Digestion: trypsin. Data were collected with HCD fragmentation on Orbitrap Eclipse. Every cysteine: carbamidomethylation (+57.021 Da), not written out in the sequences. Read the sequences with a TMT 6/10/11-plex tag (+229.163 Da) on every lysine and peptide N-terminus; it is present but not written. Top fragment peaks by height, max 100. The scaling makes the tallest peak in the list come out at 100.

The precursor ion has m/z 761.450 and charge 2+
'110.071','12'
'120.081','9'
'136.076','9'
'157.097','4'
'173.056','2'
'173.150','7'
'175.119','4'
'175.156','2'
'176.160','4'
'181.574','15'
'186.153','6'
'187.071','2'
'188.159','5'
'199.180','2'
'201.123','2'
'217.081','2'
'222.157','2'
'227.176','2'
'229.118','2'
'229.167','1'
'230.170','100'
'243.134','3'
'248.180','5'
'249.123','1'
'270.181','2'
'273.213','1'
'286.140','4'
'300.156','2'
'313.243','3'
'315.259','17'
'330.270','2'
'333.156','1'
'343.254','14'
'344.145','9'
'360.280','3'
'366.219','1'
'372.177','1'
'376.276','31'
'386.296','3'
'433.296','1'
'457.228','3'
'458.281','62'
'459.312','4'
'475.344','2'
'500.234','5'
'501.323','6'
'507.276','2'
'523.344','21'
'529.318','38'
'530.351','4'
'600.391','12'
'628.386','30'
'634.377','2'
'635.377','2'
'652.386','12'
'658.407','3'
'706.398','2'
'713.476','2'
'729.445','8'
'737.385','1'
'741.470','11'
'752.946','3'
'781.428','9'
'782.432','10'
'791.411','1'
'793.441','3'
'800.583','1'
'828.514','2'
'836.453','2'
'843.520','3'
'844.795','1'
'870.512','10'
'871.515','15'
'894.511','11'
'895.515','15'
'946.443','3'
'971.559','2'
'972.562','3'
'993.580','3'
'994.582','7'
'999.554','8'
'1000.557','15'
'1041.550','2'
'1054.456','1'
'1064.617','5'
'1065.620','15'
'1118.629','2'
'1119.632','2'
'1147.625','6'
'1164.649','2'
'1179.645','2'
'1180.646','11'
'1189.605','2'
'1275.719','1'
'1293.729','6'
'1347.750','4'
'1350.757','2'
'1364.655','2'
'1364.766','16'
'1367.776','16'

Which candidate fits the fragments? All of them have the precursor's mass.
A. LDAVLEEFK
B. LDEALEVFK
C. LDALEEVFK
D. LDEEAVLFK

Answer: A (LDAVLEEFK). A count of matched b and y ions gives 15 for A, 7 for B, 9 for C and 7 for D.

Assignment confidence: 99%
Peaks accounted for:
| m/z | ion |
|---|---|
| 120.081 | F immonium |
| 187.071 | DA internal |
| 230.170 | tag ion |
| 243.134 | LE internal |
| 286.140 | DAV internal |
| 315.259 | a1 |
| 343.254 | b1 |
| 372.177 | LEE internal |
| 376.276 | y1 |
| 458.281 | b2 |
| 501.323 | a3 |
| 523.344 | y2 |
| 529.318 | b3 |
| 600.391 | a4 |
| 628.386 | b4 |
| 634.377 | y3-H2O |
| 652.386 | y3 |
| 713.476 | a5 |
| 741.470 | b5 |
| 781.428 | y4 |
| 870.512 | b6 |
| 894.511 | y5 |
| 971.559 | a7 |
| 993.580 | y6 |
| 999.554 | b7 |
| 1064.617 | y7 |
| 1179.645 | y8 |